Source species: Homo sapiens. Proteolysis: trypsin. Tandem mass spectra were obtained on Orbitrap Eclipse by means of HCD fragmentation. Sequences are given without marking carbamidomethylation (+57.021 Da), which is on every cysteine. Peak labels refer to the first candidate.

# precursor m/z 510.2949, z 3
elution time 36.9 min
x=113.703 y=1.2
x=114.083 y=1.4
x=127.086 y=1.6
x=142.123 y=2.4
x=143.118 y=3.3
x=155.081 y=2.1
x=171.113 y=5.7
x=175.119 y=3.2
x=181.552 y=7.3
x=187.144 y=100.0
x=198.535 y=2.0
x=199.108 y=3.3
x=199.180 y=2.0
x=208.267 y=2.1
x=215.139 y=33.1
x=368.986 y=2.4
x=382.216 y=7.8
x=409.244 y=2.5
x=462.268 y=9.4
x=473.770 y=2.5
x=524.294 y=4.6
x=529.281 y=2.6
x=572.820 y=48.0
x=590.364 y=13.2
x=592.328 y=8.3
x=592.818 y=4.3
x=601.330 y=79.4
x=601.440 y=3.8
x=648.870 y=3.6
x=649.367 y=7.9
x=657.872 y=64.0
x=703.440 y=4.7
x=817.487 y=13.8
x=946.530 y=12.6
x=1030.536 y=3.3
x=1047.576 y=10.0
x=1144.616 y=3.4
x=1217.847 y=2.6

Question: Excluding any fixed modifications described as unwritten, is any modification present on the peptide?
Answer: The answer is no.

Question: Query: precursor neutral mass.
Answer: 1527.863 Da, the result of (m/z minus 1.00728) times 3.

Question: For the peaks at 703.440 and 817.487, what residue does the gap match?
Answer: The separation is 114.047, consistent with asparagine (N) at residue mass 114.043.

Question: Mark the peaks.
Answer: {"y1 +R": 175.119, "y4 +SIS": 462.268, "y5 +K": 590.364, "y6 +I": 703.440, "y7 +N": 817.487, "y7^2": 409.244, "y8 +E": 946.530, "y8^2": 473.770, "y9 +T": 1047.576, "y9^2": 524.294, "y10^2 +P": 572.820, "y11^2 +G": 601.330, "y12^2 +L": 657.872, "b2 +TI": 215.139, "y11-18^2": 592.328, "y11-17^2": 592.818, "y12-18^2": 648.870, "y12-17^2": 649.367, "a2": 187.144, "internal GP-28": 127.086, "internal LG-28": 143.118, "internal GP": 155.081, "internal LG": 171.113, "internal PT": 199.108}

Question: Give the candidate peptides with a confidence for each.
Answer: TILGPTENIKSISR, 99%

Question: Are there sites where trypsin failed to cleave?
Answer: 1, after K10.

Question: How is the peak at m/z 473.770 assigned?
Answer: m/z 473.770 is identified as y8^2, representing the last 8 residues (ENIKSISR), charge 2+.

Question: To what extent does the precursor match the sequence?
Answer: The theoretical m/z is 510.2946, which gives an error of +0.5 ppm.